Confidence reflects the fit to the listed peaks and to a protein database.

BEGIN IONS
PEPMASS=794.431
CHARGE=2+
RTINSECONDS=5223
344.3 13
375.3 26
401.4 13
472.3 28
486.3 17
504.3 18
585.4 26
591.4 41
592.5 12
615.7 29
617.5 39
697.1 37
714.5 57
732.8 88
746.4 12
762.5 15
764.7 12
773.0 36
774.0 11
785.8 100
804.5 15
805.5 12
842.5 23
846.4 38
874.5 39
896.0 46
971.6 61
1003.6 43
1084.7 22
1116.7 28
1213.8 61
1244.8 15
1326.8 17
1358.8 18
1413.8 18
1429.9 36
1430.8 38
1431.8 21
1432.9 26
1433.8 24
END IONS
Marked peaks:
375.3 → y3
504.3 → y4
617.5 → y5
746.4 → y6
874.5 → y7
1003.6 → y8
1116.7 → y9
1244.8 → y10
344.3 → b1
472.3 → b2
585.4 → b3
714.5 → b4
842.5 → b5
971.6 → b6
1084.7 → b7
1213.8 → b8
1326.8 → b9
1413.8 → b10
486.3 → y4-H2O
785.8 → precursor-H2O^2+
Leading candidate: [+229.1629]-NQLEQELELSR
How sure: high
Other candidates: none close
PTMs: a TMT 6/10/11-plex tag on the N-terminus
Chemical formula: C64[13C]4H115N18[15N]O24
Calculated monoisotopic mass: 1586.8467 Da
Intensity explained: 54%
From protein: Centrosomal protein of 128 kDa (CEP128, Q6ZU80)
Location: 282-292
Organism: Homo sapiens

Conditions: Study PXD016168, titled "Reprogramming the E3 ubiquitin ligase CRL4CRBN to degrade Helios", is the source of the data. Species of origin: Homo sapiens. The study develops small-molecule molecular glues that reprogram the CRL4-CRBN E3 ligase to degrade the Treg transcription factor Helios. Global proteomics in Jurkat cells treated with DMSO (triplicate) or 1 µM of compound ALV1 or ALV2 for 4 hours assesses degradation selectivity, with all conditions multiplexed in one TMT 11-plex pool analysed as 24 fractions. Experimental condition: run type: fraction series; strain: Jurkat; material: cells; health: T-cell acute lymphoblastic leukemia cell line; time: 4 hours; tmt channels: vehicle (DMSO) x3, ALV1 1 µM, ALV2 1 µM; fraction: 18. Protease: trypsin. Data were collected with CID fragmentation on Orbitrap Fusion Lumos. Expect fragment mass errors of up to 0.5 m/z.